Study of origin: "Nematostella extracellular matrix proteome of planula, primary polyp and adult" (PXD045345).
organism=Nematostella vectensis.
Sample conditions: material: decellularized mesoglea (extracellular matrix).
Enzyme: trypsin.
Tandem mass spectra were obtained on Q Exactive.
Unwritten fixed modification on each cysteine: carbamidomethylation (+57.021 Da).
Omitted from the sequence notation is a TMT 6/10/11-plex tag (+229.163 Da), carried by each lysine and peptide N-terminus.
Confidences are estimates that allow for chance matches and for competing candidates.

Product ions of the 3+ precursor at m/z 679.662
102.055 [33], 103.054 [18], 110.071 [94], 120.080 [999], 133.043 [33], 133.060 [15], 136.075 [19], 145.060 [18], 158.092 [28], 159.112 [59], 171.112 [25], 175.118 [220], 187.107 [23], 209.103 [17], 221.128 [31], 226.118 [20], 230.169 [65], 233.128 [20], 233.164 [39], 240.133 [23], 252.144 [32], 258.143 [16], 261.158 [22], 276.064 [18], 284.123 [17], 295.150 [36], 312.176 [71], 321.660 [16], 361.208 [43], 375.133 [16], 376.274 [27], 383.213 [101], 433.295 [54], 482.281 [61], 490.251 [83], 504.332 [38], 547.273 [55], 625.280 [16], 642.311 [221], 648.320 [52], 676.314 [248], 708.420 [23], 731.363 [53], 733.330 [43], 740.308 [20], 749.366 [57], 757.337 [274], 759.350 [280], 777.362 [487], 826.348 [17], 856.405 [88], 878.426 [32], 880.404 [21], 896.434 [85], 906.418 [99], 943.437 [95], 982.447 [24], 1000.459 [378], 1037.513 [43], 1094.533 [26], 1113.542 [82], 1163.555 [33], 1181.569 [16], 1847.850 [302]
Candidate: MEGETFLGSVDCVAHR
Confidence: almost certain
PTMs: only the fixed ones
Elemental formula: C83[13C]4H138N23[15N]O28S2
Monoisotopic mass: 2035.9658 Da
Matched intensity: 85%
Backbone bonds with an ion: 15 of 15
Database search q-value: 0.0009
Organism: Nematostella vectensis
Assignments:
102.055 [33] Imm-E, 103.054 [18] unassigned, 110.071 [94] Imm-H, 120.080 [999] Imm-F, 133.043 [33] Imm-C(cam), 133.060 [15] unassigned, 136.075 [19] unassigned, 145.060 [18] int. GS, 158.092 [28] y1-NH3, 159.112 [59] int. SV-CO, 171.112 [25] int. LG, 175.118 [220] y1, 187.107 [23] int. SV, 209.103 [17] int. AH, 221.128 [31] unassigned, 226.118 [20] unassigned, 230.169 [65] tag ion, 233.128 [20] y4-NH3++, 233.164 [39] int. FL-CO, 240.133 [23] int. LGS-H2O, 252.144 [32] unassigned, 258.143 [16] int. LGS, 261.158 [22] int. FL, 276.064 [18] int. DC, 284.123 [17] unassigned, 295.150 [36] y2-NH3, 312.176 [71] y2, 321.660 [16] y5++, 361.208 [43] b1, 375.133 [16] int. VDC, 376.274 [27] unassigned, 383.213 [101] y3, 433.295 [54] unassigned, 482.281 [61] y4, 490.251 [83] b2, 504.332 [38] unassigned, 547.273 [55] b3, 625.280 [16] y5-NH3, 642.311 [221] y5, 648.320 [52] a4, 676.314 [248] b4, 708.420 [23] unassigned, 731.363 [53] unassigned, 733.330 [43] unassigned, 740.308 [20] y6-NH3, 749.366 [57] a5, 757.337 [274] y6, 759.350 [280] b5-H2O, 777.362 [487] b5, 826.348 [17] unassigned, 856.405 [88] y7, 878.426 [32] unassigned, 880.404 [21] unassigned, 896.434 [85] unassigned, 906.418 [99] b6-H2O, 943.437 [95] y8, 982.447 [24] y9-H2O, 1000.459 [378] y9, 1037.513 [43] b7, 1094.533 [26] b8, 1113.542 [82] y10, 1163.555 [33] b9-H2O, 1181.569 [16] b9, 1847.850 [302] unassigned